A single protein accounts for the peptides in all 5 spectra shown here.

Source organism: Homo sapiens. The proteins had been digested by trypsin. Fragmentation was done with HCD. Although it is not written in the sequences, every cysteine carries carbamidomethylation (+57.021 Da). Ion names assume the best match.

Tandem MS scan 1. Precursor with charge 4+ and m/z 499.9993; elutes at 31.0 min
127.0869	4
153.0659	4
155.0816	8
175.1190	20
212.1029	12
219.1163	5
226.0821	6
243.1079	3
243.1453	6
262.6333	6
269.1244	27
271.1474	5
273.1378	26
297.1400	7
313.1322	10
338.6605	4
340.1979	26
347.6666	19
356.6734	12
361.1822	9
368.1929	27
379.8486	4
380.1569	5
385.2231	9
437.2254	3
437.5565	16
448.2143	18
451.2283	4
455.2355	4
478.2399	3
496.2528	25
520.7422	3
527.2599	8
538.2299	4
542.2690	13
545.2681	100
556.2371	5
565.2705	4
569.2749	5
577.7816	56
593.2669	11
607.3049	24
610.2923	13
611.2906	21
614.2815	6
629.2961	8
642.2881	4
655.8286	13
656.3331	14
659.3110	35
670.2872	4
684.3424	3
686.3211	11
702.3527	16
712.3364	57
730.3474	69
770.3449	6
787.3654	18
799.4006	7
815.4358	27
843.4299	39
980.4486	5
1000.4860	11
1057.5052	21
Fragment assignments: 175.1190 is y1 +R, 361.1822 is y3 +AD, 448.2143 is y4 +S, 545.2681 is y5 +P, 273.1378 is y5^2, 659.3110 is y6 +N, 787.3654 is y7 +Q, 1000.4860 is y10 +GGV, 1057.5052 is y11 +G, 577.7816 is y12^2 +P, 271.1474 is b2 +RN, 455.2355 is b4 +PS, 542.2690 is b5 +S, 629.2961 is b6 +S, 730.3474 is b7 +T, 843.4299 is b8 +L, 527.2599 is y5-18, 642.2881 is y6-17, 770.3449 is y7-17, 520.7422 is y11-17^2, 437.2254 is b4-18, 219.1163 is b4-18^2, 262.6333 is b5-18^2, 611.2906 is b6-18, 712.3364 is b7-18, 356.6734 is b7-18^2, 702.3527 is a7, 815.4358 is a8, 127.0869 is int PG-28, 155.0816 is int PG, 212.1029 is int NP, 243.1079 is int QN, 269.1244 is int PGGG, 368.1929 is int PGGGV, 496.2528 is int PGGGVQ
Sequences that fit:
1) RNPSSSTLPGGGVQNPSADR 0.99

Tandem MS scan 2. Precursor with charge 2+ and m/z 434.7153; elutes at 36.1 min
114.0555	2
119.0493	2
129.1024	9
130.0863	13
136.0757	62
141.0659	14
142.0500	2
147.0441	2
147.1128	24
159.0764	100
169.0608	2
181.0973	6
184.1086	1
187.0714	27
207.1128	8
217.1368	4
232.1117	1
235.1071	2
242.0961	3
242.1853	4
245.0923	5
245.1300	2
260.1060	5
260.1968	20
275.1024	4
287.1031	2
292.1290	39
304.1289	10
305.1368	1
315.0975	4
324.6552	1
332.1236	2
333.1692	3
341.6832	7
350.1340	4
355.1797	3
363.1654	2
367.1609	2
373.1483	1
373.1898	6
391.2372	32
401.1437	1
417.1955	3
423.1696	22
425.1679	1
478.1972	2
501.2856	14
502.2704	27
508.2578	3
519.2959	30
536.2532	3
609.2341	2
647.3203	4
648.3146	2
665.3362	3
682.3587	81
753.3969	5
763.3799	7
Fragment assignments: 147.1128 is y1 +K, 260.1968 is y2 +L, 391.2372 is y3 +M, 519.2959 is y4 +Q, 682.3587 is y5 +Y, 341.6832 is y5^2, 753.3969 is y6 +A, 187.0714 is b2 +DA, 350.1340 is b3 +Y, 478.1972 is b4 +Q, 609.2341 is b5 +M, 129.1024 is y1-18, 130.0863 is y1-17, 242.1853 is y2-18, 501.2856 is y4-18, 502.2704 is y4-17, 665.3362 is y5-17, 333.1692 is y5-17^2, 169.0608 is b2-18, 332.1236 is b3-18, 159.0764 is a2, 207.1128 is int AY-28, 217.1368 is int ML-28, 232.1117 is int QM-28, 235.1071 is int AY, 245.1300 is int ML, 260.1060 is int QM, 292.1290 is int YQ, 363.1654 is int AYQ, 373.1898 is int QML, 423.1696 is int YQM, 536.2532 is int YQML, 136.0757 is imm(Y)
Sequences that fit:
1) DAYQMLK 0.99

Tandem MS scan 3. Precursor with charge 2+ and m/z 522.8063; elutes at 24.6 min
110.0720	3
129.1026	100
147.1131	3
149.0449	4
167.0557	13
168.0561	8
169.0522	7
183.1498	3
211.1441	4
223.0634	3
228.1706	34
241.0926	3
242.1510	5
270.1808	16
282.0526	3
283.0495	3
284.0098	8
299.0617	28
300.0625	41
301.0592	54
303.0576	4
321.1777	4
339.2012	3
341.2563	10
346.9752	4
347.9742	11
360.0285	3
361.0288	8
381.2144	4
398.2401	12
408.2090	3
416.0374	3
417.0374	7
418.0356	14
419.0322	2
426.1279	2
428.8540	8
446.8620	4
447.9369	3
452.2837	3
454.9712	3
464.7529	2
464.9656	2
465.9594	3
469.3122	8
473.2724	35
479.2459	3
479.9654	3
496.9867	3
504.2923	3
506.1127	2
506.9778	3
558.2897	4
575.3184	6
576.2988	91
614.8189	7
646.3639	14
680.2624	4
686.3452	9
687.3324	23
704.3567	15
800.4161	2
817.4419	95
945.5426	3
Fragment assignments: 147.1131 is y1 +K, 321.1777 is y3 +SS, 408.2090 is y4 +S, 479.2459 is y5 +A, 576.2988 is y6 +P, 704.3567 is y7 +Q, 817.4419 is y8 +L, 945.5426 is y9 +K, 473.2724 is y9^2, 228.1706 is b2 +VK, 341.2563 is b3 +L, 469.3122 is b4 +Q, 129.1026 is y1-18, 558.2897 is y6-18, 686.3452 is y7-18, 687.3324 is y7-17, 800.4161 is y8-17, 211.1441 is b2-17, 452.2837 is b4-17, 242.1510 is int LQ, 339.2012 is int LQP
Sequences that fit:
1) VKLQPASSSK 0.99

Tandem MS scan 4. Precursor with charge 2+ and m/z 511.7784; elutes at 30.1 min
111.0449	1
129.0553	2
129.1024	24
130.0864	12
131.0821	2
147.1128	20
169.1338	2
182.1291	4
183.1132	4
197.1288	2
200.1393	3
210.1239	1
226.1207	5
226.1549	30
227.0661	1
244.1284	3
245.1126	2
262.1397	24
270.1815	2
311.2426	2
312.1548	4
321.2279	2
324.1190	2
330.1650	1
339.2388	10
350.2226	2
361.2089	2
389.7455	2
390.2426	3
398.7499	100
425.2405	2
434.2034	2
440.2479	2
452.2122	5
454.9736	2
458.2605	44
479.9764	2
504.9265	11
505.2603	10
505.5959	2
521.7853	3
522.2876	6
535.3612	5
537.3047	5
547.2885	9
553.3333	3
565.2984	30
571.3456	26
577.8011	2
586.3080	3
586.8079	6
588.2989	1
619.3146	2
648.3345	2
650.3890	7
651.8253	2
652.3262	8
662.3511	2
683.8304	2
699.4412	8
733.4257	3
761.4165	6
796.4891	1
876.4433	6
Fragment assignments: 147.1128 is y1 +K, 262.1397 is y2 +D, 361.2089 is y3 +V, 458.2605 is y4 +P, 571.3456 is y5 +L, 699.4412 is y6 +K, 350.2226 is y6^2, 796.4891 is y7 +P, 398.7499 is y7^2, 227.0661 is b2 +[Gln->pyro-Glu]-QD, 324.1190 is b3 +P, 452.2122 is b4 +K, 565.2984 is b5 +L, 662.3511 is b6 +P, 761.4165 is b7 +V, 876.4433 is b8 +D, 129.1024 is y1-18, 130.0864 is y1-17, 244.1284 is y2-18, 245.1126 is y2-17, 440.2479 is y4-18, 553.3333 is y5-18, 389.7455 is y7-18^2, 434.2034 is b4-18, 547.2885 is b5-18, 537.3047 is a5, 733.4257 is a7, 169.1338 is int PV-28, 197.1288 is int PV, 226.1549 is int PK, 312.1548 is int PVD, 339.2388 is int PKL, 425.2405 is int LPVD, 535.3612 is int PKLPV, 650.3890 is int PKLPVD
Sequences that fit:
1) [Gln->pyro-Glu]-QDPKLPVDK 0.99

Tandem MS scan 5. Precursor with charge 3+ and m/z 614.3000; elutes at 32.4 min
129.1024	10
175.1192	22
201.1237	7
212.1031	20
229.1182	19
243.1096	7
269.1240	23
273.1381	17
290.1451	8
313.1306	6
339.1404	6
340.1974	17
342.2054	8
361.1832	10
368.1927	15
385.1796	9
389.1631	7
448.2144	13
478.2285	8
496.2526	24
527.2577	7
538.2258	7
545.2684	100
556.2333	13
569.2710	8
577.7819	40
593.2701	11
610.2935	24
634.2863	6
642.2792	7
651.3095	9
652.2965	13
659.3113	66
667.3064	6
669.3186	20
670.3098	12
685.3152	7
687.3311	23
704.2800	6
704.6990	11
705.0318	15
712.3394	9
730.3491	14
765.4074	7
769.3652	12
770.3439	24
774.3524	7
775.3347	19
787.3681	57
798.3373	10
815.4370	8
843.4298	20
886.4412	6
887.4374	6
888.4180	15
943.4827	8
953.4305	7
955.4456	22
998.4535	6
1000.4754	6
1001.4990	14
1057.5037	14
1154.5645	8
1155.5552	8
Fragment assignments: 175.1192 is y1 +R, 290.1451 is y2 +D, 361.1832 is y3 +A, 448.2144 is y4 +S, 545.2684 is y5 +P, 273.1381 is y5^2, 659.3113 is y6 +N, 787.3681 is y7 +Q, 886.4412 is y8 +V, 1000.4754 is y10 +GG, 1057.5037 is y11 +G, 1154.5645 is y12 +P, 577.7819 is y12^2, 212.1031 is b2 +NP, 687.3311 is b7, 955.4456 is b11, 527.2577 is y5-18, 642.2792 is y6-17, 769.3652 is y7-18, 770.3439 is y7-17, 385.1796 is y7-18^2, 569.2710 is y12-17^2, 556.2333 is b6-18, 669.3186 is b7-18, 670.3098 is b7-17, 243.1096 is int QN, 269.1240 is int PGGG, 368.1927 is int PGGGV, 496.2526 is int PGGGVQ, 887.4374 is y8 M+1
Sequences that fit:
1) NPSSSTLPGGGVQNPSADR 0.99

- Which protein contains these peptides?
  ADP-ribosylation factor-binding protein GGA2 (GGA2, Q9UJY4).

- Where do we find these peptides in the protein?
  DAYQMLK (150-156), QDPKLPVDK (163-171), RNPSSSTLPGGGVQNPSADR (397-416), NPSSSTLPGGGVQNPSADR (398-416), VKLQPASSSK (544-553).

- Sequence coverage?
  The covered part amounts to 46 of 613 residues (8%).